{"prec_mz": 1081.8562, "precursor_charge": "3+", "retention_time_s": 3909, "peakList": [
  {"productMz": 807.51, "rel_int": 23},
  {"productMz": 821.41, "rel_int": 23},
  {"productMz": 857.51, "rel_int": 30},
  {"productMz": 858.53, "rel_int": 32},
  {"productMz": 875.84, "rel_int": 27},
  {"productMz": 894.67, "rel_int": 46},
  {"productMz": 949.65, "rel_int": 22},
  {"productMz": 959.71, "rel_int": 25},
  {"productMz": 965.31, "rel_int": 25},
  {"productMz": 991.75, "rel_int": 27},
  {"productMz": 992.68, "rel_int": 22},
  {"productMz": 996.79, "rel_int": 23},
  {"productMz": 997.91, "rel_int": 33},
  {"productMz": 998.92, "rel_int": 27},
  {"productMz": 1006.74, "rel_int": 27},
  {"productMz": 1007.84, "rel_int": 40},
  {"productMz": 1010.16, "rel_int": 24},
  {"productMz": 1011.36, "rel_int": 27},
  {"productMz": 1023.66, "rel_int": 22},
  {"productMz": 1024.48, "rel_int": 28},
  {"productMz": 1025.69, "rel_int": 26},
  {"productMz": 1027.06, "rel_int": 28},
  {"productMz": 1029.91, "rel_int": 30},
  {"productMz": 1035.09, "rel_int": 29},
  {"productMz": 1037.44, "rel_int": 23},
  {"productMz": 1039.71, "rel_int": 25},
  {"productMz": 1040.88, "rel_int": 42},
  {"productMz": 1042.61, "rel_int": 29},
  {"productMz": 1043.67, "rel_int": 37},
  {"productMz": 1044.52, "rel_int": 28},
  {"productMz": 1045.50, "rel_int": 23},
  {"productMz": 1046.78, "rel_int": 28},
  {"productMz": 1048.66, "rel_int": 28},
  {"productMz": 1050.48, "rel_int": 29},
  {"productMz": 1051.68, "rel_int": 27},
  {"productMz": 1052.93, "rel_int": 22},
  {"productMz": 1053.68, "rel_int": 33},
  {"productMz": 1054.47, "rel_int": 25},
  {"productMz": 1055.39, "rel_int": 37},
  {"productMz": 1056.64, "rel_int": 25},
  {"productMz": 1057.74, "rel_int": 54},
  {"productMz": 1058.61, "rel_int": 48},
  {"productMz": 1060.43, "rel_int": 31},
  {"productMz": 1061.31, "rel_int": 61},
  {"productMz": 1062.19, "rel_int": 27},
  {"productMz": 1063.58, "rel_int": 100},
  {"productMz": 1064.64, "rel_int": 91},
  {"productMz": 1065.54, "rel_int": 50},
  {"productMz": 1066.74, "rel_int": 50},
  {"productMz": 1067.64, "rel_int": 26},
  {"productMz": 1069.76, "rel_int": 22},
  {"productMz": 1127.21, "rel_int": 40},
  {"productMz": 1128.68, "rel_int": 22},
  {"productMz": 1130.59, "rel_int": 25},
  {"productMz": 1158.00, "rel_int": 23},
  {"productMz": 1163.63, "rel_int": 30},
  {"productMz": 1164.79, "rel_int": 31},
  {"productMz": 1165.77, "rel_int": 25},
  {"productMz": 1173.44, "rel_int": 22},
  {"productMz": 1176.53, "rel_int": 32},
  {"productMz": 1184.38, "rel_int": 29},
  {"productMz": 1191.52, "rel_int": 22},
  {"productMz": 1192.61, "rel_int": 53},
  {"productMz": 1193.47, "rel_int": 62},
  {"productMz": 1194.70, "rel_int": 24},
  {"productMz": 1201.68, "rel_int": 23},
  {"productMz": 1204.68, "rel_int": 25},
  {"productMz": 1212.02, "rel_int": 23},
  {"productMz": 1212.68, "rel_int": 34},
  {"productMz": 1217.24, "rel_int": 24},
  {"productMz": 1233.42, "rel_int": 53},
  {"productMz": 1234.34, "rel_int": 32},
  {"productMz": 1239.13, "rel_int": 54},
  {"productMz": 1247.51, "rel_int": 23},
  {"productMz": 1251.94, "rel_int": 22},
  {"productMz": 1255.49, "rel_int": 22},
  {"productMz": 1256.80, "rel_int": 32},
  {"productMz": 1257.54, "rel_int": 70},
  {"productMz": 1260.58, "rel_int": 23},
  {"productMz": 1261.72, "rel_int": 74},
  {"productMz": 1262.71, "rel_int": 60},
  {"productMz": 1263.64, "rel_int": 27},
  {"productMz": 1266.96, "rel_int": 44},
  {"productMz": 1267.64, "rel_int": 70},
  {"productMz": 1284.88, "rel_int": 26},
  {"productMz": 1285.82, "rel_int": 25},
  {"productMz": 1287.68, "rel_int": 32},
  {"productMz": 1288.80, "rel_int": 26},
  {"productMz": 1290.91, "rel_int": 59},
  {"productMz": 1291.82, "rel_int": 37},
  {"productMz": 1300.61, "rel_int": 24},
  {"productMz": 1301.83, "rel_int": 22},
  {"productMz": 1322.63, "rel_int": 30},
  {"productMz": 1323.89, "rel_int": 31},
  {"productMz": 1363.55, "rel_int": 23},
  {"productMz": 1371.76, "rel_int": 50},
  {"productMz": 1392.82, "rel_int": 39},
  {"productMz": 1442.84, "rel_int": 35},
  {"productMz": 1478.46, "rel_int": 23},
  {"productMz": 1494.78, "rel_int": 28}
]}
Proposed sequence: AFMEALSAGADVSMIGQFGVGFYSAYLVADR (strong)
Chemical formula: C147H219N35O44S2
Theoretical neutral mass: 3242.5417 Da
Error: +1.6 ppm
Cleavages seen: 11 of 30
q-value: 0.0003
Protein's organism: Chlamydomonas reinhardtii
Precursor neutral mass: 3242.547 Da
Assignments: [(1261.72, "y11"), (1262.71, "y11 iso1"), (1057.74, "y9"), (894.67, "y8"), (1392.82, "b27(2+)"), (997.91, "y18(2+)"), (1163.63, "b12"), (1494.78, "b15"), (875.84, "y16(2+)"), (1204.68, "y10"), (1039.71, "y9-H2O"), (807.51, "y7"), (821.41, "b8"), (949.65, "b10")]

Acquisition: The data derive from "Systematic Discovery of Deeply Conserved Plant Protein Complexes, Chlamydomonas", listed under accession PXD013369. The sample was prepared from Chlamydomonas reinhardtii. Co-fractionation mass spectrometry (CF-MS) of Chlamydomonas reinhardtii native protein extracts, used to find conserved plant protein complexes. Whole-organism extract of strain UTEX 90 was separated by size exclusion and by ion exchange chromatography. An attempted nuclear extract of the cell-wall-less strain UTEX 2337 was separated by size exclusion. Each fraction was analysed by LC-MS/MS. Experimental condition: run type: fraction series; material: whole cells; fraction: 50. Protease: trypsin. Fragmented using CID. Fragment m/z values are accurate only to about 0.5.